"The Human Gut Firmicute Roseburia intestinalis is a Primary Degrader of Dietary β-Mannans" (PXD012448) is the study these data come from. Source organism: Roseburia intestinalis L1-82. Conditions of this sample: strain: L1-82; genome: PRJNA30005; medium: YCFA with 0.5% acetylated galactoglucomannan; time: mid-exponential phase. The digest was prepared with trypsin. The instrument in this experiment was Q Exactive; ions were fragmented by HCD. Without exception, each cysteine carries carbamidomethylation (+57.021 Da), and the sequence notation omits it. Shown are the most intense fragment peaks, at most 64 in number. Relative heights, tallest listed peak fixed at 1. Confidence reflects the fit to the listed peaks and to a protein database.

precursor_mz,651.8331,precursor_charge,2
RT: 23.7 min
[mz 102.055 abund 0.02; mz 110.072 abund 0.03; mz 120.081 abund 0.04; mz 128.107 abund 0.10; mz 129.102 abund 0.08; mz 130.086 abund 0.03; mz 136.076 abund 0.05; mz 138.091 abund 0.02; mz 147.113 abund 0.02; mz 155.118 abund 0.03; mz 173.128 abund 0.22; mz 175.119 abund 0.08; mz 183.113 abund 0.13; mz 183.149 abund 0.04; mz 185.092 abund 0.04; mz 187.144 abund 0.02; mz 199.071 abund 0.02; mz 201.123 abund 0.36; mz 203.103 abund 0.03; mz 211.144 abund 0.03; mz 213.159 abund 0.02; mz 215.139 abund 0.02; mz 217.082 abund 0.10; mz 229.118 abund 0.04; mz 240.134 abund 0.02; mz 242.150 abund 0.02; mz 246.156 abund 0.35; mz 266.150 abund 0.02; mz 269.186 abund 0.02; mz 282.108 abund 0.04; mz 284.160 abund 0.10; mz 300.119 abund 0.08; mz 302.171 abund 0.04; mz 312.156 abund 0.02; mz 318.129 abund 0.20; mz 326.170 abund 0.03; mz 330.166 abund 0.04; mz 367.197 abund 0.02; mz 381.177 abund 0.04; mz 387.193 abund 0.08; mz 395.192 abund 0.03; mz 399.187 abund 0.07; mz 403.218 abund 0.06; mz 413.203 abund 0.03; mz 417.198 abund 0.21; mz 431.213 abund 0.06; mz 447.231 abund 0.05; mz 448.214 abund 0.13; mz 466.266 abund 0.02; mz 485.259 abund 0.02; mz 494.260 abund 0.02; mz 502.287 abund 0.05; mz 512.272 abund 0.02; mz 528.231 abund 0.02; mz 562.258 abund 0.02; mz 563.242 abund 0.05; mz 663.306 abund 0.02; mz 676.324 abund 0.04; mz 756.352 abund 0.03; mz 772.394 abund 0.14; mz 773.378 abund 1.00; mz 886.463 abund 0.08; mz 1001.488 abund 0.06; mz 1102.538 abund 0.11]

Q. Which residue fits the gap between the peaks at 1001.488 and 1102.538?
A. The separation is 101.050, consistent with threonine (T) at residue mass 101.048.

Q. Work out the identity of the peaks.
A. 175.119 = y1, 246.156 = y2, 448.214 = y4, 563.242 = y5, 676.324 = y6, 773.378 = y7, 387.193 = y7++, 886.463 = y8, 1001.488 = y9, 1102.538 = y10, 201.123 = b2, 302.171 = b3, 417.198 = b4, 756.352 = y7-NH3, 183.113 = b2-H2O, 284.160 = b3-H2O, 399.187 = b4-H2O, 512.272 = b5-H2O, 173.128 = a2, 183.149 = IP-CO internal, 185.092 = TT-H2O internal, 199.071 = TD-H2O internal, 203.103 = TT internal, 211.144 = IP internal, 217.082 = TD internal, 229.118 = DI internal, 300.119 = TTD-H2O internal, 312.156 = TDI-H2O internal, 318.129 = TTD internal, 326.170 = DIP internal, 330.166 = TDI internal, 413.203 = PLDS internal, 431.213 = TTDI internal, 528.231 = PLDSN(+0.98) internal

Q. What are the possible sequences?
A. VTTDIPLDSN(+0.98)AR [99%]

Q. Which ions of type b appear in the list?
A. b2, b3 and b4.